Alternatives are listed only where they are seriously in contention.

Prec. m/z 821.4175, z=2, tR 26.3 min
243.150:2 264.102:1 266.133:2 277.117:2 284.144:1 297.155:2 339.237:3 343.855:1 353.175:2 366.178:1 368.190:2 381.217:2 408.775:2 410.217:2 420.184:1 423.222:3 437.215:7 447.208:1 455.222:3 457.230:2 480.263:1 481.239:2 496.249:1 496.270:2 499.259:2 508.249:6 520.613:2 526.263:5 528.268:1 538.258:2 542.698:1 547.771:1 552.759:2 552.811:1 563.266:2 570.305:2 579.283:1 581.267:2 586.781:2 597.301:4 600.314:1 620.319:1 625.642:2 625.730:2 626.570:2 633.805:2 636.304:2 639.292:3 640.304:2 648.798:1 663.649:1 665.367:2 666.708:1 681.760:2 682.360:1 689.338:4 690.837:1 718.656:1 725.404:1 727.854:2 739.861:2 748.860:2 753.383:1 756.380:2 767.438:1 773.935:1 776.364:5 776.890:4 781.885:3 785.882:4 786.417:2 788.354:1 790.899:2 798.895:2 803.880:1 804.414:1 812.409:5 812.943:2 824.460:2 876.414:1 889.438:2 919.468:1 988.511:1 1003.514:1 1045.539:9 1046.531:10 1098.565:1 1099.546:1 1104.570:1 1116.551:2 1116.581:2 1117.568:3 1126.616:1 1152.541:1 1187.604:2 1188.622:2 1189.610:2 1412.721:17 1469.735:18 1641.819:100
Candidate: ATGPQAAGVIHTDFEK (99%)
Mods: none | Elemental formula: C72H112N20O24 | Calculated monoisotopic mass: 1640.8158 Da | Matched intensity: 62% | Backbone bonds with an ion: 12 of 15 | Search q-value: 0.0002 | Protein match: Ribosome-binding ATPase YchF (ychF, A0A0H3C709) | Protein positions: 302-317 | Specificity: one end was not made by the enzyme | Residues the ladder does not order: P4-Q5, F14-K16
Ions assigned: {"297.16": "internal-PQA", "368.19": "internal-PQAA", "423.22": "y3", "437.22": "b5-H2O", "455.22": "b5", "508.25": "b6-H2O", "526.26": "b6", "538.26": "y4", "579.28": "b7-H2O", "597.30": "b7", "636.30": "b8-H2O", "639.29": "y5", "739.86": "b15-NH3 2+", "753.38": "b9", "776.36": "y6", "776.89": "y15-H2O 2+", "785.88": "y15 2+", "812.41": "prec-H2O 2+", "889.44": "y7", "988.51": "y8", "1003.51": "b11", "1045.54": "y9", "1098.57": "y10-H2O", "1099.55": "y10-NH3", "1104.57": "b12", "1116.58": "y10", "1187.60": "y11", "1412.72": "y13", "1469.74": "y14", "1641.82": "prec"}

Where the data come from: The sample under study is from Caulobacter vibrioides NA1000. Experimental condition: strain: NA1000; medium: PYE. Proteins were digested with trypsin. Instrument for these spectra: timsTOF Pro.